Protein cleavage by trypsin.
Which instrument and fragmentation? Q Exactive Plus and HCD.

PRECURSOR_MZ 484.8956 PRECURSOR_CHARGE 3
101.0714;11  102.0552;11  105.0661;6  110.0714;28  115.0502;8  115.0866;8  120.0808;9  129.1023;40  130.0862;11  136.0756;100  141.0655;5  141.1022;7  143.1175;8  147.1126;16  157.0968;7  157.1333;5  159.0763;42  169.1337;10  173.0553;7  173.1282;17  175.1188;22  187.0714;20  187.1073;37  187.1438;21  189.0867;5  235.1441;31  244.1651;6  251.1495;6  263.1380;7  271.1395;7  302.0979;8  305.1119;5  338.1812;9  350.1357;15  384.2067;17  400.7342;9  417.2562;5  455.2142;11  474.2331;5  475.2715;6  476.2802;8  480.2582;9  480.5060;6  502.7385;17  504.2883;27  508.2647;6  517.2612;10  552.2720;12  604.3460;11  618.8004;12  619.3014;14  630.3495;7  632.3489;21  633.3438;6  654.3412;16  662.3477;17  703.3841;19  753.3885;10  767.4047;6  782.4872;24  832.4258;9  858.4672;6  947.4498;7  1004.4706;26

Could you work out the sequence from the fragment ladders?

The precursor ion (m/z 484.8956, charge 3+) has a neutral mass of 1451.665 Da.

Stepping through the y ions from the C-terminus, beginning from water plus a proton (19.018):
y1 175.1188: +156.1010 = R
y ion 417.2562: +242.1374 = tentatively E + L/I, or K + N, order unknown
y ion 504.2883: +87.0321 = S
y ion 632.3489: +128.0606 = Q
y ion 703.3841: +71.0352 = A
y ion 832.4258: +129.0417 = E
y ion 947.4498: +115.0240 = D
y ion 1004.4706: +57.0208 = G
Step from the last y ion to MH+: 448.20 = residues left unassigned

b ions in order from the N-terminus, measured from a proton (1.007):
b ion 187.0714: +186.0641 = tentatively W, or A + D, or E + G, order unknown
b ion 350.1357: +163.0643 = Y

Between the cleavages of b 350.1357 and y 1004.4706, by the precursor mass: 99.07 = V

What the steps support is [186.0641]YVGDEAQS[242.1374]R; they leave the rest open.

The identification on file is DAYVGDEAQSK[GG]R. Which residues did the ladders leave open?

DA weighs 186.064, for the gap of 186.0641.
K[GG] weighs 242.138, for the gap of 242.1374.
Its calculated mass is 1451.664 Da, and the precursor gives 1451.665.

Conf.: firm, 99%
Fragment ions: 101.0714 = immonium Q, 102.0552 = immonium E, 136.0756 = immonium Y, 159.0763 = a2, 175.1188 = y1, 187.0714 = b2, 302.0979 = int(GDE), 350.1357 = b3, 417.2562 = y2, 474.2331 = y7 2+, 502.7385 = y8 2+, 504.2883 = y3, 552.2720 = y9 2+, 632.3489 = y4, 703.3841 = y5, 832.4258 = y6, 947.4498 = y7, 1004.4706 = y8